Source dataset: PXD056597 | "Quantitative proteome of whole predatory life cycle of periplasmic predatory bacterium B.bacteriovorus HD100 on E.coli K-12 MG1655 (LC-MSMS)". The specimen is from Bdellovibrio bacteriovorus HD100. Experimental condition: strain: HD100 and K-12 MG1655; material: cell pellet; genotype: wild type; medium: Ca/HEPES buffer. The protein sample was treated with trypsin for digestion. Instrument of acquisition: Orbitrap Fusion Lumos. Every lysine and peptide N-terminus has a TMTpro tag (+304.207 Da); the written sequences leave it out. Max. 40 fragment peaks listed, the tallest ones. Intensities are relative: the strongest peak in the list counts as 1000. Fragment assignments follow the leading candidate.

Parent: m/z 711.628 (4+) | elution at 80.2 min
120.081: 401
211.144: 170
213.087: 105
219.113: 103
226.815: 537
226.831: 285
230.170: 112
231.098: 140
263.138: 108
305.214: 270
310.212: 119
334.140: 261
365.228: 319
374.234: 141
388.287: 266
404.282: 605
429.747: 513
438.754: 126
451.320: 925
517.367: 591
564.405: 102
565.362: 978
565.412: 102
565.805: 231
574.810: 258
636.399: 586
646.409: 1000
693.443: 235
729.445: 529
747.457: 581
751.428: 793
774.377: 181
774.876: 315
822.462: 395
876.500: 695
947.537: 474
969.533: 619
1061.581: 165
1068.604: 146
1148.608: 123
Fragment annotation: 451.320 -> y(1) +K, 565.362 -> y(2) +N, 636.399 -> y(3) +A, 751.428 -> y(4) +D, 822.462 -> y(5) +A, 969.533 -> y(6) +F, 1068.604 -> y(7) +V, 404.282 -> b(1) +V, 517.367 -> b(2) +L, 646.409 -> b(3) +E, 747.457 -> b(4) +T, 876.500 -> b(5) +E, 947.537 -> b(6) +A, 1061.581 -> b(7) +N, 1148.608 -> b(8) +S, 729.445 -> b(4)-H2O, 211.144 -> internal-PL, 213.087 -> internal-ET-H2O, 219.113 -> internal-FA, 231.098 -> internal-ET, 310.212 -> internal-PLV, 334.140 -> internal-FAD, 120.081 -> immonium F, 305.214 -> intact tag
Proposed peptide: VLETEANSSTDNPLVFADANK - confident, 99%
PTMs: only the fixed ones | Calculated mass: 2842.4846 Da | Protein match: Histidine ammonia-lyase (hutH, Q6MJM1) | Order not shown by the fragments: S9-L14